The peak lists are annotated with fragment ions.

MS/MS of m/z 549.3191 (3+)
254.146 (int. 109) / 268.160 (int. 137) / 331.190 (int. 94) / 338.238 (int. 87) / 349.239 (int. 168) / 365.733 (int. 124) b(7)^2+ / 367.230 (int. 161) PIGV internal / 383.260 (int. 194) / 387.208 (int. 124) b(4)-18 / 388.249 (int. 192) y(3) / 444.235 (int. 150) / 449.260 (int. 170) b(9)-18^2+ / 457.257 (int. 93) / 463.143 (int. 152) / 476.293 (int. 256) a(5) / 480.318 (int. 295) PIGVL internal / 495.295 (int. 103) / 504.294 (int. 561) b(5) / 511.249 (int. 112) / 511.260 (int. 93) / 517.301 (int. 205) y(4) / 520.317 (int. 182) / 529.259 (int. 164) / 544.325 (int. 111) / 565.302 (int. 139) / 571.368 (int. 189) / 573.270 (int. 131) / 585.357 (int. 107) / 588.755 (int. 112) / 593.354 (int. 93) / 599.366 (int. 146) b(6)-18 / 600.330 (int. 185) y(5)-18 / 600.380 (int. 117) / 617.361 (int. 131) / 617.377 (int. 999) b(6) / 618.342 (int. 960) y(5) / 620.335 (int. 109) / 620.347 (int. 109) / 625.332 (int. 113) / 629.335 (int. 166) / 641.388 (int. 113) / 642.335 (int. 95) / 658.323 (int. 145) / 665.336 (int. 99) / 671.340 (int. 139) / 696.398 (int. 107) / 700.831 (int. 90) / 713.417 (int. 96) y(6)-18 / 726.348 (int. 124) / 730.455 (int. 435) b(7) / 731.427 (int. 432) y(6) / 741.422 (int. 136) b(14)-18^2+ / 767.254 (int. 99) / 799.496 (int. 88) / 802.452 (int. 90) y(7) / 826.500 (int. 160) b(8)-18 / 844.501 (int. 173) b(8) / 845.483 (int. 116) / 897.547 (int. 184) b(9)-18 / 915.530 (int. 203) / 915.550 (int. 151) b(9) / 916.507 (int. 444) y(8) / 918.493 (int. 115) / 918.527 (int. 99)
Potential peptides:
1) HPIGVLLNAITELQK [almost certain]
Modified residues: none
Molecular formula: C75H128N20O21
Error: -12.6 ppm
Share of listed intensity explained: 57%
Bond coverage: 8 of 14
Stretches of unproven order: H1-V5, L13-K15

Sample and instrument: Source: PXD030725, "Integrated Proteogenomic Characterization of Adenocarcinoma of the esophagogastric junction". Sample organism: Homo sapiens. Proteolysis was carried out with trypsin. Spectra were acquired on autoflex.